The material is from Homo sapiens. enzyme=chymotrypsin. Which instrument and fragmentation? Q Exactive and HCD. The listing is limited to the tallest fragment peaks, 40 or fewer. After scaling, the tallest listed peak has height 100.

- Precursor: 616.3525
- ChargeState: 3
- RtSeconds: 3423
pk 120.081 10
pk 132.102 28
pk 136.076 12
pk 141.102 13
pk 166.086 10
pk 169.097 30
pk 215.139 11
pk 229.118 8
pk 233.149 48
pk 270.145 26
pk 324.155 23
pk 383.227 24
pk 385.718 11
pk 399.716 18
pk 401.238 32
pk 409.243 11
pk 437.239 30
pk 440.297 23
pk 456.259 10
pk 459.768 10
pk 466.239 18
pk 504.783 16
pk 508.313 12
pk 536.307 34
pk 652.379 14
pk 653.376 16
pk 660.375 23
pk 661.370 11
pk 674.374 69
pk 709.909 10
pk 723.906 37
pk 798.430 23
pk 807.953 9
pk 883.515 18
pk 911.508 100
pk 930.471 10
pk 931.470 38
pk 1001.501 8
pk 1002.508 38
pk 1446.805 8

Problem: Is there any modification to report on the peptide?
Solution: No, none.

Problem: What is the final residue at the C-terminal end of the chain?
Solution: L/I, that is, leucine or isoleucine.

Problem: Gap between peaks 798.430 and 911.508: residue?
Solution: The spacing comes out at 113.078. That corresponds to leucine or isoleucine (L/I), residue mass 113.084.

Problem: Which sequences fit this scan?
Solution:
1. LRDYLHLPPEIVPATL	high

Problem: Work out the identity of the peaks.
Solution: 132.102 (y1), 136.076 (imm. Y), 141.102 (internal PA-CO), 169.097 (internal PA), 215.139 (y2-H2O), 233.149 (y2), 270.145 (internal PAT), 324.155 (internal PPE), 383.227 (y4-H2O), 399.716 (b6++), 401.238 (y4), 437.239 (internal LPPE), 456.259 (b7++), 504.783 (b8++), 536.307 (internal PPEIV), 661.370 (b5), 674.374 (b11++), 723.906 (b12++), 798.430 (b6), 807.953 (b14++), 883.515 (a7), 911.508 (b7), 1446.805 (b12)